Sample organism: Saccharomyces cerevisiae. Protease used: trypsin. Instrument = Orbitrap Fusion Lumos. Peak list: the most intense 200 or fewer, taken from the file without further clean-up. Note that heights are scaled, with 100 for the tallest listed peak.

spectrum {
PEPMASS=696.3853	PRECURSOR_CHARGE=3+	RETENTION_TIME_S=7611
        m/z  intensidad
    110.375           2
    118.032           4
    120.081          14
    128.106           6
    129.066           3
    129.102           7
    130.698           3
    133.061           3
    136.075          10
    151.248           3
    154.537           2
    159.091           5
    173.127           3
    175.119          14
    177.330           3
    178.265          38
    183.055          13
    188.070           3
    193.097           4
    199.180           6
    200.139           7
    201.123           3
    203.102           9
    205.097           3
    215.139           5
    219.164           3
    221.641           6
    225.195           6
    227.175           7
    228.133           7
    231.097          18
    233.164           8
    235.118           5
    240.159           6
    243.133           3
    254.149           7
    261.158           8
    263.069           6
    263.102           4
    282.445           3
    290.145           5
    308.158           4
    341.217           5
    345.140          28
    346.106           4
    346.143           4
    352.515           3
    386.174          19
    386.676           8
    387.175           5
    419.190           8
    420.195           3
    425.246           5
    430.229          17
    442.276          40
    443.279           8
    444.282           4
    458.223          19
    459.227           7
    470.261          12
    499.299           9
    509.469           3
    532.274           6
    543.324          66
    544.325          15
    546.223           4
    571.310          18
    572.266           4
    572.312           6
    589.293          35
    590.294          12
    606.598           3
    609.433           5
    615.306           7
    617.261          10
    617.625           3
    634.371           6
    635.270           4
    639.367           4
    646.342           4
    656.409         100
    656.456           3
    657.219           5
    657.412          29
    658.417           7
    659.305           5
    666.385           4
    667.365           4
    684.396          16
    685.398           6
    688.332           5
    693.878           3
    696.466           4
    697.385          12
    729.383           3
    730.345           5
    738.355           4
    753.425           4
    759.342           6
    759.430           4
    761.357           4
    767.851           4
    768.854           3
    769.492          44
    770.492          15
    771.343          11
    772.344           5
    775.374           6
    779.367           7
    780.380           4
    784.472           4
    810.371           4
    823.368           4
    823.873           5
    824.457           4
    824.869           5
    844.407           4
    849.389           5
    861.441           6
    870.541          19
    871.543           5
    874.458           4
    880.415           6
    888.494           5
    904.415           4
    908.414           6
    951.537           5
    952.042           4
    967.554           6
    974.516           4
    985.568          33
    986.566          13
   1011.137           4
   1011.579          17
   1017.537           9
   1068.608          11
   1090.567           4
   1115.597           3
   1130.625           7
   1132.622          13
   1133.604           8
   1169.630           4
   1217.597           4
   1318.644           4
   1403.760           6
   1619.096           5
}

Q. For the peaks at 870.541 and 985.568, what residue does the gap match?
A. A gap of 115.027 fits aspartate (D), residue mass 115.027.

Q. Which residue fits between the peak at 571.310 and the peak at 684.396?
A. That is a gap of 113.086, so it matches leucine or isoleucine (L/I) (residue mass 113.084).

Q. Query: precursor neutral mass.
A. Computed: 2086.134 Da. Method: (m/z − 1.00728) × 3.

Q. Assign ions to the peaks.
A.
mz,ion
656.41,y6
543.32,y5
769.49,y7
442.28,y4
985.57,y9
657.41,y6 iso1
345.14,b3
870.54,y8
458.22,b4
571.31,b5
231.10,b2
430.23,a4
684.40,b6
770.49,y7 iso1
544.33,y5 iso1
175.12,y1
986.57,y9 iso1
470.26,internal-ENIL
1068.61,y10-CH4SO
203.10,a2
443.28,y4 iso1
200.14,internal-NI-CO
228.13,internal-NI
459.23,b4 iso1
227.18,internal-IL
658.42,y6 iso2
263.07,internal-M[Oxidation]D
967.55,y9-H2O
221.64,y4^2
685.40,b6 iso1
199.18,internal-IL-CO
1403.76,y13
572.31,b5 iso1
215.14,internal-TL
341.22,internal-NIL
425.25,y4-NH3
871.54,y8 iso1
1318.64,b12
346.14,b3 iso1
1217.60,b11
824.46,b8-H2O
667.37,b6-NH3
666.39,b6-H2O
444.28,y4 iso2
201.12,internal-SL
173.13,internal-SL-CO

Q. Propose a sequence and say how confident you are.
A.
  TENILIASLM[Oxidation]DTLITPAVR, 99%

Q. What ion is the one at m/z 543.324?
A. m/z: 543.324 | Ion: y5 | Description: the last 5 residues (TPAVR), charge 1+

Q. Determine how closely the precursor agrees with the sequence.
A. Since the calculated m/z is 696.3854, the error works out to -0.2 ppm.